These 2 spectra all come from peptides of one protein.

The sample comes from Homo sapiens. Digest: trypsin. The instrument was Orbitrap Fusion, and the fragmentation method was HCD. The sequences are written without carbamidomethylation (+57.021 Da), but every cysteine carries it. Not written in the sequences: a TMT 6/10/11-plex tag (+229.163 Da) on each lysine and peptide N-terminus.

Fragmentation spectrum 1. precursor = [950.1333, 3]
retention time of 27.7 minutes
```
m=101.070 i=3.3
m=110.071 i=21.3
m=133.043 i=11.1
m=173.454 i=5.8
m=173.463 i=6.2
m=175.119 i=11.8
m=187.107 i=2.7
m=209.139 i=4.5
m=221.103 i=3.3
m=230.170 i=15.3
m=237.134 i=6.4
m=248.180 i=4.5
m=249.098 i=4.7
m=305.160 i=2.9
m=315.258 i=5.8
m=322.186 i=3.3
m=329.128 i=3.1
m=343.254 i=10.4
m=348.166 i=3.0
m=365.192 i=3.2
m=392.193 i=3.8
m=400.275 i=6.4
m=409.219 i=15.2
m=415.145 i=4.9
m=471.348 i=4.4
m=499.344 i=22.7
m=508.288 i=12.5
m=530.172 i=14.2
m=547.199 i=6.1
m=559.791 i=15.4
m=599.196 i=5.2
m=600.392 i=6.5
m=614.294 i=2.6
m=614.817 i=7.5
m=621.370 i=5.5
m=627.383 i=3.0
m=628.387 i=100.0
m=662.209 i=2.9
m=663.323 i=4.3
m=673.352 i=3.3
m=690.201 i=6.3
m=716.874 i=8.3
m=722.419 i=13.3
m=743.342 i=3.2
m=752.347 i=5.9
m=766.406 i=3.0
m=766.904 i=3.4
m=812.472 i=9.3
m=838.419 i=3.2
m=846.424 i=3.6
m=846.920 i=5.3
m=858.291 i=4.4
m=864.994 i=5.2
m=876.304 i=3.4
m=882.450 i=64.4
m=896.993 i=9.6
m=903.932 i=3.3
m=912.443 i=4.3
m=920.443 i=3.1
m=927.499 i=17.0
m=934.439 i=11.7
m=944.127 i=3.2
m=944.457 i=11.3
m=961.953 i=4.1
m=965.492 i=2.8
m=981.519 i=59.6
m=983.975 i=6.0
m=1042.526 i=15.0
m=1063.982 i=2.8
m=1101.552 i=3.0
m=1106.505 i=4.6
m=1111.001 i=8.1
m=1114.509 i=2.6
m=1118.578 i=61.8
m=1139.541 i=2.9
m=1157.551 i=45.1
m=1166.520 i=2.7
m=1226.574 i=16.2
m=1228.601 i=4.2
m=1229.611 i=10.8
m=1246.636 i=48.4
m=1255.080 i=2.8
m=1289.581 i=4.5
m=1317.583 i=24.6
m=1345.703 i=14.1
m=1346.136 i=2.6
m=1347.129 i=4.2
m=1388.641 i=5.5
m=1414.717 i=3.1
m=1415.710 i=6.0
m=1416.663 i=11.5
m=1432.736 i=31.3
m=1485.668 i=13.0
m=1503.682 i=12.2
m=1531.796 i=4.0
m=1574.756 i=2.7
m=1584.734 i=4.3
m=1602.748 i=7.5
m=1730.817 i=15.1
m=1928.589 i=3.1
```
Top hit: LGVEPSDDDCVSVQHVCTIVSFR
Confidence: very high
Peak annotations: 175.119 [y1]; 322.186 [y2]; 409.219 [y3]; 508.288 [y4]; 621.370 [y5]; 722.419 [y6]; 882.450 [y7]; 981.519 [y8]; 1118.578 [y9]; 559.791 [y9²⁺]; 1246.636 [y10]; 1345.703 [y11]; 673.352 [y11²⁺]; 1432.736 [y12]; 716.874 [y12²⁺]; 1531.796 [y13]; 766.406 [y13²⁺]; 846.424 [y14²⁺]; 903.932 [y15²⁺]; 1111.001 [y19²⁺]; 343.254 [b1]; 400.275 [b2]; 499.344 [b3]; 628.387 [b4]; 812.472 [b6]; 927.499 [b7]; 1042.526 [b8]; 1157.551 [b9]; 1317.583 [b10]; 1416.663 [b11]; 1503.682 [b12]; 1602.748 [b13]; 1730.817 [b14]; 934.439 [b15²⁺]; 983.975 [b16²⁺]; 1063.982 [b17²⁺]; 1114.509 [b18²⁺]; 305.160 [y2-NH3]; 392.193 [y3-NH3]; 1101.552 [y9-NH3]; 1229.611 [y10-NH3]; 614.817 [y10-H2O²⁺]; 1414.717 [y12-H2O]; 1415.710 [y12-NH3]; 1166.520 [y20-H2O²⁺]; 1139.541 [b9-H2O]; 1485.668 [b12-H2O]; 1584.734 [b13-H2O]; 315.258 [a1]; 471.348 [a3]; 600.392 [a4]; 1289.581 [a10]; 1574.756 [a13]; 944.127 [precursor-H2O³⁺]; 944.457 [precursor-NH3³⁺]; 187.107 [internal VS]; 209.139 [internal HV-CO]; 237.134 [internal HV]; 365.192 [internal VQH]; 415.145 [internal PSDD]; 530.172 [internal PSDDD]; 690.201 [internal PSDDDC]; 101.070 [immonium Q]; 110.071 [immonium H]; 133.043 [immonium C(cam)]; 230.170 [intact tag]; 766.904 [y13²⁺ iso1]; 846.920 [y14²⁺ iso1]

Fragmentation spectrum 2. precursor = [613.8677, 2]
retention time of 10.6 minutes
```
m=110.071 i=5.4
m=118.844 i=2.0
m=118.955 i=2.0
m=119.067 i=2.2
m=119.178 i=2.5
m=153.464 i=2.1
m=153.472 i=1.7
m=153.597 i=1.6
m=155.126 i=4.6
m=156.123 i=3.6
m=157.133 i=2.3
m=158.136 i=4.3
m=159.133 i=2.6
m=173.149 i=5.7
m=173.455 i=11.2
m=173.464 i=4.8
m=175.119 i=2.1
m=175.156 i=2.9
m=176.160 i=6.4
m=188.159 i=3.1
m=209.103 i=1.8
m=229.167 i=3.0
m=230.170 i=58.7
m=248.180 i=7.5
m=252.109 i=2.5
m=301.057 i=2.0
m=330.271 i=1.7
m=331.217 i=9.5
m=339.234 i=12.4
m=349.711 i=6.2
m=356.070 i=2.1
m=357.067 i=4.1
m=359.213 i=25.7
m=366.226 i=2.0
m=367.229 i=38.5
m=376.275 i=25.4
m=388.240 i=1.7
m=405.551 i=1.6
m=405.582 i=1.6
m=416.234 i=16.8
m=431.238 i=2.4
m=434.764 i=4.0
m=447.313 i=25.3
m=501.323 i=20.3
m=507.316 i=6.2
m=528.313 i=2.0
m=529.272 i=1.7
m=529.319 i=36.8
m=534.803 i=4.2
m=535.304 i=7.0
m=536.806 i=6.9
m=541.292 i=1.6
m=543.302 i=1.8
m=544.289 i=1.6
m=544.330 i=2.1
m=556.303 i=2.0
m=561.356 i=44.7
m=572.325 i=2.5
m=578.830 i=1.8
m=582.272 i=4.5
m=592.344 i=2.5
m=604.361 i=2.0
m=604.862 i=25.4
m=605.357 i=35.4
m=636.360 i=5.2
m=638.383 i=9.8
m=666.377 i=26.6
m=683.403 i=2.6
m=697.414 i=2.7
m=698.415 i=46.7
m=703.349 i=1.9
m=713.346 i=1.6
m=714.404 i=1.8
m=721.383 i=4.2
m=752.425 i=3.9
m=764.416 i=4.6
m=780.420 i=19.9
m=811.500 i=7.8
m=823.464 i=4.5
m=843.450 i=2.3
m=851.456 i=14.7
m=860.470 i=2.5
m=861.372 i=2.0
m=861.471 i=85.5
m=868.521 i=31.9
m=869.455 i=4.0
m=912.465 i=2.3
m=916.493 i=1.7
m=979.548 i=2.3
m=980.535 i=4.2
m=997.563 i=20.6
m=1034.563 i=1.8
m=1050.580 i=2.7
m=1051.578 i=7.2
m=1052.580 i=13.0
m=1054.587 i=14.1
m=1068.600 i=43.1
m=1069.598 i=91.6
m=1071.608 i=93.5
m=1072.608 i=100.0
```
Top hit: EGLHNAK
Confidence: very high
Peak annotations: 376.275 [y1]; 447.313 [y2]; 561.356 [y3]; 698.415 [y4]; 349.711 [y4²⁺]; 811.500 [y5]; 868.521 [y6]; 434.764 [y6²⁺]; 359.213 [b1]; 416.234 [b2]; 529.319 [b3]; 666.377 [b4]; 780.420 [b5]; 851.456 [b6]; 544.330 [y3-NH3]; 331.217 [a1]; 388.240 [a2]; 501.323 [a3]; 638.383 [a4]; 752.425 [a5]; 823.464 [a6]; 604.862 [precursor-H2O²⁺]; 605.357 [precursor-NH3²⁺]; 110.071 [immonium H]; 230.170 [intact tag]

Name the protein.
Hexokinase-1 (HK1, P19367).

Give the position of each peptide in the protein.
EGLHNAK (347-353), LGVEPSDDDCVSVQHVCTIVSFR (359-381).

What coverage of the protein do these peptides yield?
Of 917 residues, they cover 30 (3%).